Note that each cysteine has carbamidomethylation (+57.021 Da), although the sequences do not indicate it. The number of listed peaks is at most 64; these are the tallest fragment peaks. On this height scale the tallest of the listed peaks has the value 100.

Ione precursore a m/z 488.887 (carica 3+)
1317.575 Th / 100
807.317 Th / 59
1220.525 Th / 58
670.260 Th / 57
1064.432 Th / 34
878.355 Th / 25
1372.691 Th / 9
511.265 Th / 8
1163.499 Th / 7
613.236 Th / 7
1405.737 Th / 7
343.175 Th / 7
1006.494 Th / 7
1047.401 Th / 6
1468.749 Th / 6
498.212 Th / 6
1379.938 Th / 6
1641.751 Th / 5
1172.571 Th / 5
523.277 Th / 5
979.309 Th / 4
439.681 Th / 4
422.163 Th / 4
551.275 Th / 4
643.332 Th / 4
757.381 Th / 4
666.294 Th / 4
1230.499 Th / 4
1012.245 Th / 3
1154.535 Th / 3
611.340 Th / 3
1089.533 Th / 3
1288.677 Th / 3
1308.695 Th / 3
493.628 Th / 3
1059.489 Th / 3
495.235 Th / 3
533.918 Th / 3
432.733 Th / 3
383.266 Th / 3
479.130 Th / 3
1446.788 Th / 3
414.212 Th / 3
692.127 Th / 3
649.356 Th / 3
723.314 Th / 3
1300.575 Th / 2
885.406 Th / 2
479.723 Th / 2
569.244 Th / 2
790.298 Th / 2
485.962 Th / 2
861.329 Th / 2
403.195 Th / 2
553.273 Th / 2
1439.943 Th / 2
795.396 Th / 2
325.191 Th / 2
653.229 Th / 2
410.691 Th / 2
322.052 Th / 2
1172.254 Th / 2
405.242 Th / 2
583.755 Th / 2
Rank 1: FPGVWAHGDYCR
Chance of being right: 0.99
Modified residues: only the fixed ones; Molecular formula: C67H89N19O17S; Calculated monoisotopic mass: 1463.6405 Da; Bond coverage: 9 of 11; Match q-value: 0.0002; Protein's organism: Mus musculus; Precursor neutral mass: 1463.639 Da; Residues the ladder does not order: Y10-R12
Peak labels:
y3 +YCR 498.212
y4 +D 613.236
y5 +G 670.260
y6 +H 807.317
y7 +A 878.355
y7++ 439.681
y8 +W 1064.432
y9 +V 1163.499
y10 +G 1220.525
y11 +P 1317.575
b7 795.396
y5-NH3 653.229
y6-NH3 790.298
y7-NH3 861.329
y8-NH3 1047.401
GVW internal 343.175
GVWA internal 414.212
PGVWA internal 511.265

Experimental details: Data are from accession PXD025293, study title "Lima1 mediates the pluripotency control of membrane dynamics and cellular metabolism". The sample was prepared from Mus musculus. Digestion was done with trypsin. Which instrument? timsTOF Pro. Fragment m/z values are singly charged equivalents where a charge could be assigned, and as recorded otherwise.